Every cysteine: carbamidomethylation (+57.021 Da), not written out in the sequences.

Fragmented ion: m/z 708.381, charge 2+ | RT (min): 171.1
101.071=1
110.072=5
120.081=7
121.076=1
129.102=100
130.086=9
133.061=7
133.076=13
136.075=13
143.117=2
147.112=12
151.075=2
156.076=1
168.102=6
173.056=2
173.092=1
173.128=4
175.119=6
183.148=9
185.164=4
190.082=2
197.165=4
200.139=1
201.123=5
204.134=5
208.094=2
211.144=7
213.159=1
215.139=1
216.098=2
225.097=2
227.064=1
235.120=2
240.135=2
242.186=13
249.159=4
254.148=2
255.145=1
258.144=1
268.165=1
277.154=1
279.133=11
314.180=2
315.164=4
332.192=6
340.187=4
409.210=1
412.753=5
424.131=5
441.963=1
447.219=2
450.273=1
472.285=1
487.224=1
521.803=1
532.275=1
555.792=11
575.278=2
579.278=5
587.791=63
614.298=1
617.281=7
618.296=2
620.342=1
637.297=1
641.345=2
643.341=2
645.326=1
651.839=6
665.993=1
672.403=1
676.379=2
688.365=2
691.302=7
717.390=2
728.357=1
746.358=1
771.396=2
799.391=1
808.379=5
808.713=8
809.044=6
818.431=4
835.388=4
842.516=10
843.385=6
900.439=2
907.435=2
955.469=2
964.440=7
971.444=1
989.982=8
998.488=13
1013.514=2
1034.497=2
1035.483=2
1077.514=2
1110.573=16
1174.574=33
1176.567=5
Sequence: IKPLEM[Oxidation]LQDQGK
Probability correct: 99%
Other possibilities: -
Monoisotopic mass: 1414.7490 Da
Explained intensity: 54%
Protein match: Mixed lineage kinase domain-like protein (MLKL, Q8NB16)
Taxon: Homo sapiens
Order not fixed by the main ion series: E5-M6
Fragment annotation:
mz,ion
129.102,y_1-H2O
587.791,y_10++
1174.574,y_10
1110.573,y_10-CH4SO
242.186,b_2
147.112,y_1
555.792,y_10-CH4SO++
130.086,y_1-NH3
964.440,y_8
651.839,y_11++
332.192,y_3
204.134,y_2
579.278,y_10-NH3++
340.187,internal-PLE
315.164,y_3-NH3
688.365,y_6
900.439,y_8-CH4SO
771.396,y_7-CH4SO
314.180,y_3-H2O
447.219,y_4
575.278,y_5
1077.514,y_9
676.379,parent-CH4SO++
101.071,Q immonium
487.224,internal-PLEM[Oxidation]

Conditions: This sample is of Homo sapiens origin. Recorded for this sample: extract: multidrug inhibitor bead kinase enrichment; method: 2 m monolithic silica-C18 column, Q Exactive. The fragmentation method was HCD.